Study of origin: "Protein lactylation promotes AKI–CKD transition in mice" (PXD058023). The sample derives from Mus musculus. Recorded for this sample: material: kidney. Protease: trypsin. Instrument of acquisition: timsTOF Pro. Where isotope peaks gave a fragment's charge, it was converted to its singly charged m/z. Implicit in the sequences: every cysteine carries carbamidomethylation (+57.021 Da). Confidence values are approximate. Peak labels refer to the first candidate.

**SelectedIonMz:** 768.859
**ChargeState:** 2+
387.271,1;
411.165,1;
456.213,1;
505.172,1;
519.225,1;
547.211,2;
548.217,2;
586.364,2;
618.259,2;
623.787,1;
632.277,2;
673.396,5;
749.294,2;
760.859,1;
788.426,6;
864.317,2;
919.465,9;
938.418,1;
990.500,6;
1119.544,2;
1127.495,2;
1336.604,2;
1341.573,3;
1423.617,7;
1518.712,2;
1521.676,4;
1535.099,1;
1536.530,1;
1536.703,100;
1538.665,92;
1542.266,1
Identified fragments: y3+ = 387.271, y5+ = 586.364, y6+ = 673.396, y7+ = 788.426, y8+ = 919.465, y9+ = 990.500, y10+ = 1119.544, y12+ = 1336.604, y13+ = 1423.617, b5+ = 547.211, b6+ = 618.259, b7+ = 749.294, b8+ = 864.317, a5+ = 519.225, precursor+ = 1536.703
Match: LSGCEAMDSQALVR 99%
Modifications: only the fixed ones; Chemical formula: C61H105N19O23S2; Monoisotopic mass: 1535.7072 Da; Bonds covered: 9 of 13; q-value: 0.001; Taxon: Mus musculus; Measured neutral mass: 1535.703 Da; Stretches of unproven order: G3-C4, Q10-A11, L12-R14